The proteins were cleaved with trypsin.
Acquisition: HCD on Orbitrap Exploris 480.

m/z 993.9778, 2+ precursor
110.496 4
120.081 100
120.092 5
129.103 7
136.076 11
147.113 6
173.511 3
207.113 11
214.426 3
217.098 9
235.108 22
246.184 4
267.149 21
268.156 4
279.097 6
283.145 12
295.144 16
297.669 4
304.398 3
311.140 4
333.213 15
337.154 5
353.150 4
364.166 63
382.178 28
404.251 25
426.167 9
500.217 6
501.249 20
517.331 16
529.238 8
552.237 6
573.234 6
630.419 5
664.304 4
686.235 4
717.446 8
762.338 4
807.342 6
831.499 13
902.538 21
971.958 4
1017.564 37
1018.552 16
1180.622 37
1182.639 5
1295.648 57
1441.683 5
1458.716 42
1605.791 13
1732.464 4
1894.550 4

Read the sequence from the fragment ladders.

Taking the precursor at m/z 993.9778 with its charge of 2+, we get a neutral mass of 1985.941 Da.

y series | from C-terminus | start H2O + H+ (19.018):
y1 147.113: +128.095 = K
y2 246.184: +99.071 = V
y3 333.213: +87.029 = S
y4 404.251: +71.038 = A
y5 517.331: +113.080 = L/I
y6 630.419: +113.088 = L/I
y7 717.446: +87.027 = S
y8 831.499: +114.053 = N
y9 902.538: +71.039 = A
y10 1017.564: +115.026 = D
y11 1180.622: +163.058 = Y
y12 1295.648: +115.026 = D
y13 1458.716: +163.068 = Y
y14 1605.791: +147.075 = F
Subtract the last y ion from the whole peptide (MH+): 381.16 = a stretch that the mass alone does not identify

The b-ion series, read from the N-terminus, with a start of 1.007 (one proton):
b2 235.108: +234.101 = a gap (could be A + Y, or F + S, or H + P, in either order)
b3 382.178: +147.070 = F
b4 529.238: +147.060 = F
b6 807.342: +278.104 = a gap (could be D + Y, or F + M, in either order)

That gives (234.101 Da)FFYDYDANSLLASVK; these steps do not settle the rest. Each L may be isoleucine.

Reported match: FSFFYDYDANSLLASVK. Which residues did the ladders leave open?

234.101 Da is FS, whose residues add up to 234.100.
Calculated mass 1985.941 Da; observed 1985.941 Da.

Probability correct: 99%
Ions assigned: F immonium = 120.081, y1-H2O = 129.103, Y immonium = 136.076, y1 = 147.113, a2 = 207.113, b2-H2O = 217.098, b2 = 235.108, y2 = 246.184, int. FF-CO = 267.149, int. YD = 279.097, int. FY-CO = 283.145, int. FF = 295.144, int. FY = 311.140, y3 = 333.213, b3-H2O = 364.166, b3 = 382.178, y4 = 404.251, int. FYD = 426.167, a4 = 501.249, y5 = 517.331, b4 = 529.238, int. FFYD = 573.234, y6 = 630.419, y7 = 717.446, b6 = 807.342, y8 = 831.499, y9 = 902.538, y10 = 1017.564, y11 = 1180.622, y12 = 1295.648, y13-NH3 = 1441.683, y13 = 1458.716, y14 = 1605.791